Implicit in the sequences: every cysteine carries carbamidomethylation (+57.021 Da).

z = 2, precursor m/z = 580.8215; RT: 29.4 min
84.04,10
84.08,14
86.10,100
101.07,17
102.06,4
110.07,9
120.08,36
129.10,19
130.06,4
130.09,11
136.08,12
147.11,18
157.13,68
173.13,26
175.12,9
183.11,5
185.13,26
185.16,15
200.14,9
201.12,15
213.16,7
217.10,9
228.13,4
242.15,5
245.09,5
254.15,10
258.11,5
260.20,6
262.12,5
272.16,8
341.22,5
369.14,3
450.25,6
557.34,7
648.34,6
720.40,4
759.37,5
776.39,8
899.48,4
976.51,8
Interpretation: ALSLQEQMLK
Certainty: very high
Elemental formula: C50H89N13O16S
Theoretical neutral mass: 1159.6271 Da
Error: +1.2 ppm
Explained intensity: 72%
Species: Aliivibrio salmonicida
Stretches of unproven order: A1-L2, E6-M8
Peaks accounted for: 84.04 = immonium E-H2O, 84.08 = immonium K-NH3, 86.10 = immonium L/I, 101.07 = immonium Q, 102.06 = immonium E, 129.10 = y1-H2O, 130.09 = y1-NH3, 147.11 = y1, 157.13 = a2, 173.13 = int LS-CO, 183.11 = int LS-H2O, 185.13 = b2, 201.12 = int LS, 242.15 = int LQ, 254.15 = b3-H2O, 258.11 = int QE, 260.20 = y2, 272.16 = b3, 648.34 = y5, 759.37 = y6-NH3, 776.39 = y6, 976.51 = y8

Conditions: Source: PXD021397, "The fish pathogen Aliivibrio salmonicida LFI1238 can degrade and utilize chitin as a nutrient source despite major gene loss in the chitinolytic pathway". The sample comes from Aliivibrio salmonicida LFI1238. The sample: strain: LFI1238; medium: minimal medium with 1% beta-chitin as sole carbon source; time: mid-exponential phase. Proteolysis was carried out with trypsin. Fragmentation by HCD; spectra measured on Q Exactive.